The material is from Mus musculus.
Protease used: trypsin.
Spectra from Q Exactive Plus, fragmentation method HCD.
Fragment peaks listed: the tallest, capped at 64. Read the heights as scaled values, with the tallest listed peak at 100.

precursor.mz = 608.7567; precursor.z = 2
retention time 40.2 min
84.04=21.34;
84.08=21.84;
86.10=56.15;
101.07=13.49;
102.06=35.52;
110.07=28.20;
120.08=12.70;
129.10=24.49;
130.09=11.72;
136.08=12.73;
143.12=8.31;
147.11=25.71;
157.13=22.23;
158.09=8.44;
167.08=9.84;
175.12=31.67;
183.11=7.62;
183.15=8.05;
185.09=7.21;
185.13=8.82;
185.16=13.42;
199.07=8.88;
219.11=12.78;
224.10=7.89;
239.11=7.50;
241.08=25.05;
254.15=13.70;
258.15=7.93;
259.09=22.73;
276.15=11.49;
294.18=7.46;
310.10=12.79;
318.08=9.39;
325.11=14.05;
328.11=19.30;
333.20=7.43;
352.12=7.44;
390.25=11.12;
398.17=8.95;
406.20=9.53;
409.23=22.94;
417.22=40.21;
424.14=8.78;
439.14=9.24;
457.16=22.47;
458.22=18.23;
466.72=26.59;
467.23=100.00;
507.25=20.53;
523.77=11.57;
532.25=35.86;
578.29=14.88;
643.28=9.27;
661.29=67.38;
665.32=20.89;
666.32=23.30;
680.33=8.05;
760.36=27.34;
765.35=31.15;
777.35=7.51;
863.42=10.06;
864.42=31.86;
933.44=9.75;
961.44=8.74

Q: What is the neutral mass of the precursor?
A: Taking the proton mass 1.00728 off the m/z and then multiplying by 2 gives 1215.499 Da.

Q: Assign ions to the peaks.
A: y1 +R at 175.12 | y5 at 417.22 | y6 +D at 532.25 | y7 +E at 661.29 | y8 +V at 760.36 | b2 +(-17.03)-QS at 199.07 | b3 +E at 328.11 | b4 +E at 457.16 | y1-NH3 at 158.09 | y7-H2O at 643.28 | b3-H2O at 310.10 | b4-H2O at 439.14 | a1 at 84.04 | imm Q at 101.07 | imm E at 102.06

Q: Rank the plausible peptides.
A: (-17.03)-QSEEVEDGGGAR
Certainty: almost certain
Also possible: none close

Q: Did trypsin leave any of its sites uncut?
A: Missed cleavages: none.

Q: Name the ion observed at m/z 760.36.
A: It is y8 at m/z 760.36: the last 8 residues (VEDGGGAR), charge 1+.